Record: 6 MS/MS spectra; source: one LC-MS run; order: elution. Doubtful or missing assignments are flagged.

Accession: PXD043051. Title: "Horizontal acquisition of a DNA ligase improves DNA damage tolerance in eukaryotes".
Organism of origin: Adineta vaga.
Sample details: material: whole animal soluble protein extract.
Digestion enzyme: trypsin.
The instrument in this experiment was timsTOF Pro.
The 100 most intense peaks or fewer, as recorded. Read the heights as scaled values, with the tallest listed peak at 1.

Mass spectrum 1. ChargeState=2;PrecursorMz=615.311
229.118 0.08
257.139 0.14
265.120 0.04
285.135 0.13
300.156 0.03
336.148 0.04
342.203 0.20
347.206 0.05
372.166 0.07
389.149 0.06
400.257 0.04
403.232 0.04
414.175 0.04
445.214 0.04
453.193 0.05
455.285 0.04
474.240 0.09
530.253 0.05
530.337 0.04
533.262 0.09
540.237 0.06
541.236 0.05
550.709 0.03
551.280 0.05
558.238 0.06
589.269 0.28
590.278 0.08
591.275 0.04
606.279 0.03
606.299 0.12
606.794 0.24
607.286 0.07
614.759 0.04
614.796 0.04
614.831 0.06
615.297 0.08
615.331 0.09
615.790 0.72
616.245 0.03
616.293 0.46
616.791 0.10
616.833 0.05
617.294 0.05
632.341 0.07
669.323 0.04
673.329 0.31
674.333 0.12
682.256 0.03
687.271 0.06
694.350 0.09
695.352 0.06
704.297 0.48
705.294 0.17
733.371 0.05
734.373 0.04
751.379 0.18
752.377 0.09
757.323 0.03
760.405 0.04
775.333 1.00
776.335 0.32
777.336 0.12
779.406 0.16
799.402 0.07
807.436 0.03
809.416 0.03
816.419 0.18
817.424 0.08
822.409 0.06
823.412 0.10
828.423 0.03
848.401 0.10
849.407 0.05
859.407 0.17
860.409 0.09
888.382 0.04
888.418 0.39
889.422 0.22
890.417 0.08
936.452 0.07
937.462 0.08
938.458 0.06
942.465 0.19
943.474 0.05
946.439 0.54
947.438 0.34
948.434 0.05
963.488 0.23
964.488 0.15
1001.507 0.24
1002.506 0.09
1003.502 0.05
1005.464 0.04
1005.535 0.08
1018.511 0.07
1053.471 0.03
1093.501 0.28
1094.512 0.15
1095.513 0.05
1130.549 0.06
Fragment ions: 704.297 [y6+]; 775.333 [y7+ +A]; 888.418 [y8+ +I]; 1001.507 [y9+ +I]; 1130.549 [y10+ +E]; 229.118 [b2+ +VE]; 342.203 [b3+ +I]; 455.285 [b4+ +I]; 687.271 [y6-NH3+]; 757.323 [y7-H2O+]; 606.299 [parent-H2O++]; 606.794 [parent-NH3++]; 705.294 [y6+ iso1]; 776.335 [y7+ iso1]; 777.336 [y7+ iso2]; 889.422 [y8+ iso1]; 890.417 [y8+ iso2]; 1002.506 [y9+ iso1]; 1003.502 [y9+ iso2]
Sequence: VEIIANDQGDR
Match probability: 75%
Runners-up: something unlisted (confidence 25%)

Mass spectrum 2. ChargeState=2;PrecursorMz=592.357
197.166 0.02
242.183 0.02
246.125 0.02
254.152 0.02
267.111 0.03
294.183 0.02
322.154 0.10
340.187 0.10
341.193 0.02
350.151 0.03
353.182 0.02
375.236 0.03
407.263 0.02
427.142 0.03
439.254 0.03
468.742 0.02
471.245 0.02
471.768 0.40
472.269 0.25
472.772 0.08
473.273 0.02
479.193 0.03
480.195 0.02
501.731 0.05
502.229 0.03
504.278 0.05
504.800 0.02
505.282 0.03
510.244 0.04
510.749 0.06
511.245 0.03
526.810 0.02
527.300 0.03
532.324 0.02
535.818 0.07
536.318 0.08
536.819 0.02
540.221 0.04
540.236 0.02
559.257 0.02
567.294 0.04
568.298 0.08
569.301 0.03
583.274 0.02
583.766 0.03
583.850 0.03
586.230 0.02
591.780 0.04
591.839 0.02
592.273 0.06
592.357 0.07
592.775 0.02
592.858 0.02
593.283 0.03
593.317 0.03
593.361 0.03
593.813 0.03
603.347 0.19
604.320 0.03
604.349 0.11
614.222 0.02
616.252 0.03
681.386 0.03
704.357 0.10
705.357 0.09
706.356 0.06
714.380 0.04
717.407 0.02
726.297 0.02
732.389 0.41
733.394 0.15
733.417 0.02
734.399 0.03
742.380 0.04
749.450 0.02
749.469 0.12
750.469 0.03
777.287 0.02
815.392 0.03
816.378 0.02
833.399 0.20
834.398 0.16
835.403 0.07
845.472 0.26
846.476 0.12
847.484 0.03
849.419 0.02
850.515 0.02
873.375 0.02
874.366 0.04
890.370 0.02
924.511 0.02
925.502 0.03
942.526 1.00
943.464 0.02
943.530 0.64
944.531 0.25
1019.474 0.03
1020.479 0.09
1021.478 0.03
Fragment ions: 375.236 [y3+ +LSR]; 504.278 [y4+ +E]; 603.347 [y5+ +V]; 732.389 [y6+ +E]; 845.472 [y7+ +L]; 942.526 [y8+ +P]; 471.768 [y8++]; 535.818 [y9++ +K]; 714.380 [y6-H2O+]; 924.511 [y8-H2O+]; 925.502 [y8-NH3+]; 526.810 [y9-H2O++]; 527.300 [y9-NH3++]; 583.850 [parent-NH3++]; 592.357 [parent++]; 340.187 [int. PLE]; 439.254 [int. PLEV]; 471.245 [int. LEVE]; 568.298 [int. PLEVE]; 681.386 [int. PLEVEL]; 341.193 [int. PLE iso1]; 472.269 [y8++ iso1]; 472.772 [y8++ iso2]; 473.273 [y8++ iso3]; 505.282 [y4+ iso1]; 536.318 [y9++ iso1]; 536.819 [y9++ iso2]; 569.301 [int. PLEVE iso1]; 592.858 [parent++ iso1]; 604.349 [y5+ iso1]; 733.394 [y6+ iso1]; 734.399 [y6+ iso2]; 846.476 [y7+ iso1]; 847.484 [y7+ iso2]; 943.530 [y8+ iso1]; 944.531 [y8+ iso2]
Sequence: LKPLEVELSR
Match probability: 99%
Modified residues: none
Probable second peptide in the scan: YWEHC[+57.0215]LFK, charge 2, m/z 591.77; its peaks: 294.183 [y2+]; 350.151 [b2+]; 407.263 [y3+]; 479.193 [b3+]; 567.294 [y4+]; 616.252 [b4+]; 704.357 [y5+]; 833.399 [y6+]; 1019.474 [y7+]

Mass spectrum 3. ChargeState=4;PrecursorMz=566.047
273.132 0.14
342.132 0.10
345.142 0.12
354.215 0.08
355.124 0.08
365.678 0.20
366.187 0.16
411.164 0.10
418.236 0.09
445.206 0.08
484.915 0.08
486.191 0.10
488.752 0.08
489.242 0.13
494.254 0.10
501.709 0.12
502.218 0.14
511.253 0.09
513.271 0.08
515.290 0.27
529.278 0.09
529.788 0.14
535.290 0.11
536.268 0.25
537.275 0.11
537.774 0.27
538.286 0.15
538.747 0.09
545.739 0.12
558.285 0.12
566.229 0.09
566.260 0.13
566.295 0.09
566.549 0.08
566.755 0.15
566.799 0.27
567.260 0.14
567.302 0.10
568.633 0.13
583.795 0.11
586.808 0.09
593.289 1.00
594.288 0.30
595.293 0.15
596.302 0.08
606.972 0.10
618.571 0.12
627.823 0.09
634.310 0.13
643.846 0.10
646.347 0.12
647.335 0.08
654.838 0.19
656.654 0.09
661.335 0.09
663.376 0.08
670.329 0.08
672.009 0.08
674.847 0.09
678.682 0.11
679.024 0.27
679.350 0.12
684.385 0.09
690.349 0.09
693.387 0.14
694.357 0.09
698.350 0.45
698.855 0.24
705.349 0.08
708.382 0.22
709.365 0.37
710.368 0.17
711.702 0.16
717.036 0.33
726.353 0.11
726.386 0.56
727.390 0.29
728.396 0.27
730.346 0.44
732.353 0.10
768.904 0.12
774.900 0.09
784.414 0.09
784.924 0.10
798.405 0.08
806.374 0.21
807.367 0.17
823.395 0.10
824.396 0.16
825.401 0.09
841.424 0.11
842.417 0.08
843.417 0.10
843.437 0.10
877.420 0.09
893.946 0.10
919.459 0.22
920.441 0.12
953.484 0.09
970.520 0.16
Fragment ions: 536.268 [y6+]; 593.289 [y7+ +G]; 730.346 [y8+ +H]; 365.678 [y8++]; 877.420 [y9+ +F]; 488.752 [y10++ +V]; 568.633 [y16+++]; 606.972 [y17+++ +D]; 678.682 [y19+++ +SK]; 537.774 [y20++++ +N]; 558.285 [b5+]; 513.271 [b9++]; 586.808 [b10++ +F]; 672.009 [b19+++]; 843.437 [y16-H2O++]; 445.206 [int. NSKD]; 537.275 [y6+ iso1]; 594.288 [y7+ iso1]; 595.293 [y7+ iso2]
Sequence: LNSKDDRPVFLVFHGGSGSTK
Match probability: 95%
Modified residues: none

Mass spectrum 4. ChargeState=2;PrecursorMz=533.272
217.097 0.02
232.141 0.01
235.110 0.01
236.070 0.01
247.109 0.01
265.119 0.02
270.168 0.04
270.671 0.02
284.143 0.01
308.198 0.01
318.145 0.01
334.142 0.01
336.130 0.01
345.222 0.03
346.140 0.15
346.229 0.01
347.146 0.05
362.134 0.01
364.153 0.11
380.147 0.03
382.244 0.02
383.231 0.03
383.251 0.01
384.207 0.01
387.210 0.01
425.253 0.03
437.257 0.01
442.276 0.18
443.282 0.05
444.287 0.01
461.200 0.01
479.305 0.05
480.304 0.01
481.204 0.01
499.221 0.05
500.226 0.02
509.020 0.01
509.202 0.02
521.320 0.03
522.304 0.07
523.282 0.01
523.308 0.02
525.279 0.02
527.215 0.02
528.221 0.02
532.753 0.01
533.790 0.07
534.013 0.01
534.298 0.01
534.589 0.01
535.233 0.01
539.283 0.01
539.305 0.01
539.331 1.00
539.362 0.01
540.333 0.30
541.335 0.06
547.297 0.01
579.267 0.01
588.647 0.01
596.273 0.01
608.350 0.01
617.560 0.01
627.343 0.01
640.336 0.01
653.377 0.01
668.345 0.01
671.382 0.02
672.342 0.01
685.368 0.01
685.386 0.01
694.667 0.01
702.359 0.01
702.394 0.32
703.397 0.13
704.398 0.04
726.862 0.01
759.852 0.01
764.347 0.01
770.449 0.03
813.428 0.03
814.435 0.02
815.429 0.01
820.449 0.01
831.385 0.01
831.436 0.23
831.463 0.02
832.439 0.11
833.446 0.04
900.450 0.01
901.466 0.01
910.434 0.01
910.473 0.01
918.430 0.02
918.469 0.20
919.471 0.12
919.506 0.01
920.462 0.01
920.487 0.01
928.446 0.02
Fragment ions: 232.141 [y2+ +GR]; 345.222 [y3+ +L]; 442.276 [y4+ +P]; 539.331 [y5+ +P]; 270.168 [y5++]; 702.394 [y6+ +Y]; 831.436 [y7+ +E]; 918.469 [y8+ +S]; 235.110 [b2+ +FS]; 364.153 [b3+ +E]; 527.215 [b4+ +Y]; 425.253 [y4-NH3+]; 522.304 [y5-NH3+]; 685.368 [y6-NH3+]; 813.428 [y7-H2O+]; 900.450 [y8-H2O+]; 217.097 [b2-H2O+]; 346.140 [b3-H2O+]; 509.202 [b4-H2O+]; 499.221 [a4+]; 308.198 [int. PPL]; 362.134 [int. SEY-H2O]; 380.147 [int. SEY]; 270.671 [y5++ iso1]; 346.229 [y3+ iso1]; 347.146 [b3-H2O+ iso1]; 443.282 [y4+ iso1]; 444.287 [y4+ iso2]; 500.226 [a4+ iso1]; 523.308 [y5-NH3+ iso1]; 528.221 [b4+ iso1]; 540.333 [y5+ iso1]; 541.335 [y5+ iso2]; 703.397 [y6+ iso1]; 704.398 [y6+ iso2]; 814.435 [y7-H2O+ iso1]; 832.439 [y7+ iso1]; 833.446 [y7+ iso2]; 919.471 [y8+ iso1]
Sequence: FSEYPPLGR
Match probability: 98%
Modified residues: none

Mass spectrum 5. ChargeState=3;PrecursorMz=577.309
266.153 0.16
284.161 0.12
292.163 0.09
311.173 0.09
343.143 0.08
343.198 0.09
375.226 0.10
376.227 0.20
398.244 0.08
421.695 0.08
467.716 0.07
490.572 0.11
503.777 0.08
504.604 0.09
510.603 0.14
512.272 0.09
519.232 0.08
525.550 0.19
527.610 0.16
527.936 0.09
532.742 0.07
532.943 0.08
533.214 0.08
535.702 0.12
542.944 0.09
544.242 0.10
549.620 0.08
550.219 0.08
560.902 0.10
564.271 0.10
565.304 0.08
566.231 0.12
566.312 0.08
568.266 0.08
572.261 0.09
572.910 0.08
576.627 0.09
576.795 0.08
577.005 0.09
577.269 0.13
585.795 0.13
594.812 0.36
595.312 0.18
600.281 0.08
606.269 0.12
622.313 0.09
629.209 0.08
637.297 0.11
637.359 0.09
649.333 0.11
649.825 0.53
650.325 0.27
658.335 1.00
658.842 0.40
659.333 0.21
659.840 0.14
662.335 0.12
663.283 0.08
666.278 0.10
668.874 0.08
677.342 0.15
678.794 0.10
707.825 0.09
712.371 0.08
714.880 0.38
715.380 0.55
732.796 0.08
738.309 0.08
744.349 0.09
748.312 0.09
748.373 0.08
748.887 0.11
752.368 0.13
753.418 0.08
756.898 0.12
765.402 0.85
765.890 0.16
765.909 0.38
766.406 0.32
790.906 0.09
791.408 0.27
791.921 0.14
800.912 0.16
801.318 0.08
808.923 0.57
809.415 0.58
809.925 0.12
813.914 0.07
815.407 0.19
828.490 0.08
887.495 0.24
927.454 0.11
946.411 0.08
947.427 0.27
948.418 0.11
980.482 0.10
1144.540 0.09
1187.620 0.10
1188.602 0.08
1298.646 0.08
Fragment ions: 375.226 [y3+ +LDK]; 637.359 [y5+ +YV]; 887.495 [y7+ +HI]; 1187.620 [y10+ +NAD]; 658.335 [y11++ +Q]; 714.880 [y12++ +I]; 765.402 [y13++ +T]; 510.603 [y13+++]; 808.923 [y14++ +S]; 980.482 [b9+]; 585.795 [y10-NH3++]; 1298.646 [y11-NH3+]; 649.333 [y11-H2O++]; 649.825 [y11-NH3++]; 756.898 [y13-NH3++]; 284.161 [b3-H2O+]; 343.198 [int. TIQ]; 376.227 [int. IYV]; 650.325 [y11-NH3++ iso1]; 658.842 [y11++ iso1]; 715.380 [y12++ iso1]; 765.909 [y13++ iso1]; 766.406 [y13++ iso2]
Sequence: LSTIQNADHIYVLDK
Match probability: 98%
Modified residues: none

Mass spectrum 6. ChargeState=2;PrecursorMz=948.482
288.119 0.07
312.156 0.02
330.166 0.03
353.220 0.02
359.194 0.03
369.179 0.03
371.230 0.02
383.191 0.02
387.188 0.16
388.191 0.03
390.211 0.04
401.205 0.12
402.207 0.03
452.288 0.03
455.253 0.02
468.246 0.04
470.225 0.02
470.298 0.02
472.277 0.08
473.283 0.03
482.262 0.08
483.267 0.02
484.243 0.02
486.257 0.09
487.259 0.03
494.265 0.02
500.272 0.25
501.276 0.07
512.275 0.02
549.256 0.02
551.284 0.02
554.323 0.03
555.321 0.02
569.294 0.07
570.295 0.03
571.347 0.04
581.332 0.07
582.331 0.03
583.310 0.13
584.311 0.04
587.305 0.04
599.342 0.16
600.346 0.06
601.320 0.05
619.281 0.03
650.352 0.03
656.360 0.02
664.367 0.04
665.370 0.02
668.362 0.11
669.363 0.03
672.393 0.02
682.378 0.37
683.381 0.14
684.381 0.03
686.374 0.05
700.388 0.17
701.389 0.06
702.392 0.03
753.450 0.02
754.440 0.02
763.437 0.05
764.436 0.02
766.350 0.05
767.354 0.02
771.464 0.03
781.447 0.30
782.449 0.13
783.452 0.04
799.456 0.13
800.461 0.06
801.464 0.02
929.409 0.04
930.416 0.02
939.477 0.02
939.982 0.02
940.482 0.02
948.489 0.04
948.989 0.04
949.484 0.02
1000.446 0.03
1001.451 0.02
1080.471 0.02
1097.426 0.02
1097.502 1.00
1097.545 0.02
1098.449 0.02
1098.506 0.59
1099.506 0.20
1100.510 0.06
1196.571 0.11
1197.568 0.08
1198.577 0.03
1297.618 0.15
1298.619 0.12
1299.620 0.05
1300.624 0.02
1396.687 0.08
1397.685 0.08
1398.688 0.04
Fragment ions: 390.211 [y3+ +SQR]; 619.281 [y5+ +ND]; 766.350 [y6+ +F]; 929.409 [y7+ +Y]; 1000.446 [y8+ +A]; 1097.502 [y9+ +P]; 549.256 [y9++]; 1196.571 [y10+ +V]; 1297.618 [y11+ +T]; 1396.687 [y12+ +V]; 330.166 [b3+ +ISE]; 401.205 [b4+ +A]; 500.272 [b5+ +V]; 599.342 [b6+ +V]; 700.388 [b7+ +T]; 799.456 [b8+ +V]; 1080.471 [y9-NH3+]; 312.156 [b3-H2O+]; 383.191 [b4-H2O+]; 482.262 [b5-H2O+]; 581.332 [b6-H2O+]; 682.378 [b7-H2O+]; 781.447 [b8-H2O+]; 472.277 [a5+]; 571.347 [a6+]; 672.393 [a7+]; 771.464 [a8+]; 939.477 [parent-H2O++]; 288.119 [int. SEA]; 371.230 [int. AVVT]; 387.188 [int. SEAV]; 388.191 [int. SEAV iso1]; 402.207 [b4+ iso1]; 473.283 [a5+ iso1]; 483.267 [b5-H2O+ iso1]; 501.276 [b5+ iso1]; 582.331 [b6-H2O+ iso1]; 600.346 [b6+ iso1]; 683.381 [b7-H2O+ iso1]; 684.381 [b7-H2O+ iso2]; 701.389 [b7+ iso1]; 702.392 [b7+ iso2]; 767.354 [y6+ iso1]; 782.449 [b8-H2O+ iso1]; 783.452 [b8-H2O+ iso2]; 800.461 [b8+ iso1]; 801.464 [b8+ iso2]; 930.416 [y7+ iso1]; 939.982 [parent-H2O++ iso1]; 940.482 [parent-H2O++ iso2]; 1001.451 [y8+ iso1]; 1098.506 [y9+ iso1]; 1099.506 [y9+ iso2]; 1100.510 [y9+ iso3]; 1197.568 [y10+ iso1]; 1198.577 [y10+ iso2]; 1298.619 [y11+ iso1]; 1299.620 [y11+ iso2]; 1300.624 [y11+ iso3]; 1397.685 [y12+ iso1]; 1398.688 [y12+ iso2]
Sequence: ISEAVVTVPAYFNDSQR
Match probability: 99%
Modified residues: none